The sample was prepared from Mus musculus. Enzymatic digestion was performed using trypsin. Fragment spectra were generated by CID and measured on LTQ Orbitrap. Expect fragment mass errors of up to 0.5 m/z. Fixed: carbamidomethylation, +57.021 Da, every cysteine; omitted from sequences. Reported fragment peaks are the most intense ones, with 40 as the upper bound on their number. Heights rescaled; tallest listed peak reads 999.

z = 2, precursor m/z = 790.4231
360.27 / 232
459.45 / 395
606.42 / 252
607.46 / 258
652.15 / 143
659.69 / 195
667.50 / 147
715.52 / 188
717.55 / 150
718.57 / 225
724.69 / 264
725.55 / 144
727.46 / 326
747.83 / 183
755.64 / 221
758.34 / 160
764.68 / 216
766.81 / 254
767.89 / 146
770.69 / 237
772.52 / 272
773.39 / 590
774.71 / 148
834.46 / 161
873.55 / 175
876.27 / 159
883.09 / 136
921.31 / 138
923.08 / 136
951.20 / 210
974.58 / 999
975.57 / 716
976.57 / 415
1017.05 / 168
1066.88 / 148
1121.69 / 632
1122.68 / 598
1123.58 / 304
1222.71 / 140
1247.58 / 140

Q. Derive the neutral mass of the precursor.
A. Evaluating 2 × (m/z − 1.00728) gives 1578.832 Da.

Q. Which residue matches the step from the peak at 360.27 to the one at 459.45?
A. Gap: 99.18 | Match: valine (V) | Residue mass: 99.07

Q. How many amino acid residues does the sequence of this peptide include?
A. 13 residues in total.

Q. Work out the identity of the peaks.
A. 974.58 y8 | 1121.69 y9 +F | 667.50 y11++ +LV | 360.27 b3 +FVL | 459.45 b4 +V | 606.42 b5 +F | 724.69 b12++ | 975.57 y8 isotope

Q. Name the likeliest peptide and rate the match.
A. FVLVFPLMYHSLN
Confidence in the match: 0.99

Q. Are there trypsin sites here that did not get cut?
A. No site was missed.

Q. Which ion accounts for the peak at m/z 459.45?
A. The identity of the m/z 459.45 peak is b4: the first 4 residues (FVLV), charge 1+.

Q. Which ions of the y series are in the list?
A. y8, y9 and y11.